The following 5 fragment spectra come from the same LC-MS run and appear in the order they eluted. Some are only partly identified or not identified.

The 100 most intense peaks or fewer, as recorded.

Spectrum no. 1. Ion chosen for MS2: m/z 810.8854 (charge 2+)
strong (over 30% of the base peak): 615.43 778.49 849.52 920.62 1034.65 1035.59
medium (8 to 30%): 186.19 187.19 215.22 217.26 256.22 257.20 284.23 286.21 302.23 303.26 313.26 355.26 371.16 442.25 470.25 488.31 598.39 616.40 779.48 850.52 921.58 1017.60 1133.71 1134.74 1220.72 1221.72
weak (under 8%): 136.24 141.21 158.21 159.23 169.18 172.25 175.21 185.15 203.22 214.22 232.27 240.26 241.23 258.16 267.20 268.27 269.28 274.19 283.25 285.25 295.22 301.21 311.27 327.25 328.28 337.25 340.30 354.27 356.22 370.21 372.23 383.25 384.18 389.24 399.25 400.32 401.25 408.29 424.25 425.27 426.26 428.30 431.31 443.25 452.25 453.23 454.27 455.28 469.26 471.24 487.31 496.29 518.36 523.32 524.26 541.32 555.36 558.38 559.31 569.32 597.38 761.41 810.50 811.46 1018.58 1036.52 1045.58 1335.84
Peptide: VDAN[+0.9840]SVNAAYPSQAGR
Probability correct: 0.85
Not ruled out: VDANSVN[+0.9840]AAYPSQAGR (confidence 0.10)
PTMs: deamidation on N4 | Chemical formula: C67H105N21O26 | Theoretical neutral mass: 1619.7540 Da
Interpreted peaks for the first candidate: 175.21: y(1) +R; 232.27: y(2) +G; 303.26: y(3) +A; 431.31: y(4) +Q; 518.36: y(5) +S; 615.43: y(6) +P; 778.49: y(7) +Y; 849.52: y(8) +A; 425.27: y(8)^2; 920.62: y(9) +A; 1034.65: y(10) +N; 1133.71: y(11) +V; 1220.72: y(12) +S; 215.22: b(2) +VD; 286.21: b(3) +A; 401.25: b(4) +N[+0.9840]; 488.31: b(5) +S; 158.21: y(1)-NH3; 214.22: y(2)-H2O; 597.38: y(6)-H2O; 598.39: y(6)-NH3; 1017.60: y(10)-NH3; 268.27: b(3)-H2O; 383.25: b(4)-H2O; 470.25: b(5)-H2O; 569.32: b(6)-H2O; 187.19: a(2); 136.24: Y immonium; 616.40: y(6) isotope; 779.48: y(7) isotope; 850.52: y(8) isotope; 921.58: y(9) isotope; 1018.58: y(10)-NH3 isotope; 1035.59: y(10) isotope; 1134.74: y(11) isotope; 1221.72: y(12) isotope

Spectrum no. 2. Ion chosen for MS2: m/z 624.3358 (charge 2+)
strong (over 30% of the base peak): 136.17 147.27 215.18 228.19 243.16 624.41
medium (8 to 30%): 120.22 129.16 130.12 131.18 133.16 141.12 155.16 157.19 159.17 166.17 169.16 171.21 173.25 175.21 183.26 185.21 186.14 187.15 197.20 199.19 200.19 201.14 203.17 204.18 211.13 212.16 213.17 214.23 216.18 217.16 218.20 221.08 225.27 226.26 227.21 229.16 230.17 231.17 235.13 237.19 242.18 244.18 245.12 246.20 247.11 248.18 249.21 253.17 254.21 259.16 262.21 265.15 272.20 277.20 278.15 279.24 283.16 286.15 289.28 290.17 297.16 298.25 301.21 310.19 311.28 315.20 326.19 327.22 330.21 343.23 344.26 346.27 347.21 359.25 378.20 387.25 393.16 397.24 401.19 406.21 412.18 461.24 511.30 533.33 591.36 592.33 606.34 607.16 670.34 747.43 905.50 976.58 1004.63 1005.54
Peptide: IEGSNNVSSIVK selected as M+1
Probability correct: 0.70
Interpreted peaks: 147.27: y(1) +K; 246.20: y(2) +V; 533.33: y(5) +SSI; 1004.63: y(10); 243.16: b(2) +IE; 387.25: b(4) +GS; 129.16: y(1)-H2O; 228.19: y(2)-H2O; 215.18: a(2); 272.20: a(3); 359.25: y(3) or a(4)

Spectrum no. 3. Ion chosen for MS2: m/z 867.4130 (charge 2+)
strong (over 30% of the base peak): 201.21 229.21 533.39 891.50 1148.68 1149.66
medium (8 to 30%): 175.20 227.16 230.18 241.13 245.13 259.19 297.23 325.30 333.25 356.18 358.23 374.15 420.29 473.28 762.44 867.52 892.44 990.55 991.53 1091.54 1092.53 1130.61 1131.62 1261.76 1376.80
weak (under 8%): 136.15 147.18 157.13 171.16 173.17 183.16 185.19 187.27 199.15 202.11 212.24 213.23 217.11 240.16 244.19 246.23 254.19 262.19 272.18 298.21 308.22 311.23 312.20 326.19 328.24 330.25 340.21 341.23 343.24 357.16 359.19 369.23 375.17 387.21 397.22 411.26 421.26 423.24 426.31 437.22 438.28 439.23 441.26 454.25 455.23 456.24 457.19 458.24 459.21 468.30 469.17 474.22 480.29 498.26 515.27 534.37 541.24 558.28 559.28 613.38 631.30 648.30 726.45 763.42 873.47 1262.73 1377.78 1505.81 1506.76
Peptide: VEEDIGTVENDLSASR
Probability correct: 0.99
PTMs: none | Chemical formula: C70H116N20O31 | Theoretical neutral mass: 1732.8115 Da
Interpreted peaks: 175.20: y(1) +R; 262.19: y(2) +S; 333.25: y(3) +A; 420.29: y(4) +S; 533.39: y(5) +L; 648.30: y(6) +D; 762.44: y(7) +N; 891.50: y(8) +E; 990.55: y(9) +V; 1091.54: y(10) +T; 1148.68: y(11) +G; 1261.76: y(12) +I; 1376.80: y(13) +D; 1505.81: y(14) +E; 229.21: b(2) +VE; 358.23: b(3) +E; 473.28: b(4) +D; 157.13: y(1)-H2O; 244.19: y(2)-H2O; 245.13: y(2)-NH3; 515.27: y(5)-H2O; 873.47: y(8)-H2O; 1130.61: y(11)-H2O; 340.21: b(3)-H2O; 455.23: b(4)-H2O; 726.45: b(7)-H2O; 201.21: a(2); 330.25: a(3); 558.28: a(5); 421.26: y(4) isotope; 474.22: b(4) isotope; 534.37: y(5) isotope; 763.42: y(7) isotope; 892.44: y(8) isotope; 991.53: y(9) isotope; 1092.53: y(10) isotope; 1149.66: y(11) isotope; 1262.73: y(12) isotope; 1377.78: y(13) isotope; 1506.76: y(14) isotope

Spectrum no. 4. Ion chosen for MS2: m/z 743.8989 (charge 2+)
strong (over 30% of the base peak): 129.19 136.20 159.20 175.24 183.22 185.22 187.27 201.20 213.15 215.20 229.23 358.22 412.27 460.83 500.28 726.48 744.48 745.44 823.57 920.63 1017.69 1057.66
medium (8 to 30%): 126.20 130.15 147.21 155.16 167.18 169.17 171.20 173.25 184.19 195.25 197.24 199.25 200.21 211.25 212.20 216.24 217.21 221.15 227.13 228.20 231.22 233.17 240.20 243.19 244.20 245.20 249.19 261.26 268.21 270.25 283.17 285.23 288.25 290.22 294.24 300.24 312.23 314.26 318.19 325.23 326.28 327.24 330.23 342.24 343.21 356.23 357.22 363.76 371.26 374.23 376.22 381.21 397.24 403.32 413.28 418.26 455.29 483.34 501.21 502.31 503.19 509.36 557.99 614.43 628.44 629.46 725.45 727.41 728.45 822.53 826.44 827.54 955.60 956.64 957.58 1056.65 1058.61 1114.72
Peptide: YGPLTEVNLPIDR
Probability correct: 0.90
PTMs: none | Chemical formula: C67H107N17O21 | Theoretical neutral mass: 1485.7827 Da
Interpreted peaks: 175.24: y(1) +R; 403.32: y(3) +ID; 500.28: y(4) +P; 826.44: y(7) +VNL; 955.60: y(8) +E; 1056.65: y(9) +T; 221.15: b(2) +YG; 318.19: b(3) +P; 300.24: b(3)-H2O; 290.22: y(2) or a(3)

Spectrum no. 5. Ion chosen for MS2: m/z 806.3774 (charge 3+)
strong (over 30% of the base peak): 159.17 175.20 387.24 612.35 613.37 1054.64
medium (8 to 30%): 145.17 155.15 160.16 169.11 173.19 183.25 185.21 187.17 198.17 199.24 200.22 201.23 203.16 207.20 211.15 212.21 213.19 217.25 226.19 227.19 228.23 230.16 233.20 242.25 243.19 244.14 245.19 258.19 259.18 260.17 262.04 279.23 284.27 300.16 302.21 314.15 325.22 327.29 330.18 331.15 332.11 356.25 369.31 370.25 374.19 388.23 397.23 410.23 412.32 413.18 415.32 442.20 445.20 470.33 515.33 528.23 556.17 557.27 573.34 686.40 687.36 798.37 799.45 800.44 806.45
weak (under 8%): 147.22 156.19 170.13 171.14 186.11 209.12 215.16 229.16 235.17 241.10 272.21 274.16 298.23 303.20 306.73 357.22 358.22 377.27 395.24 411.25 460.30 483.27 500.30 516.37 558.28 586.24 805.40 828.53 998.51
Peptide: IIQDSEIMQEDDSLWPQPDR selected as M+2
Probability correct: 0.99
PTMs: none | Chemical formula: C103H159N27O38S | Theoretical neutral mass: 2414.1060 Da
Interpreted peaks: 175.20: y(1) +R; 387.24: y(3) +PD; 515.33: y(4) +Q; 258.19: y(4)^2; 612.35: y(5) +P; 306.73: y(5)^2; 798.37: y(6) +W; 998.51: y(8) +SL; 470.33: b(4); 686.40: b(6) +SE; 272.21: y(2)-H2O; 209.12: b(2)-H2O; 1054.64: b(18)-H2O^2; 199.24: a(2); 327.29: a(3); 557.27: b(5) or y(9)^2; 159.17: W immonium; 388.23: y(3) isotope; 613.37: y(5) isotope

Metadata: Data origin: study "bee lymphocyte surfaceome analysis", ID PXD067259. Organism(s): Apis mellifera. Sample details: material: hemocytes; extract: cell-surface tryptic shaving peptides. Digestion: trypsin. These are HCD spectra acquired on Orbitrap Exploris 240. Fragment m/z values are accurate only to about 0.5.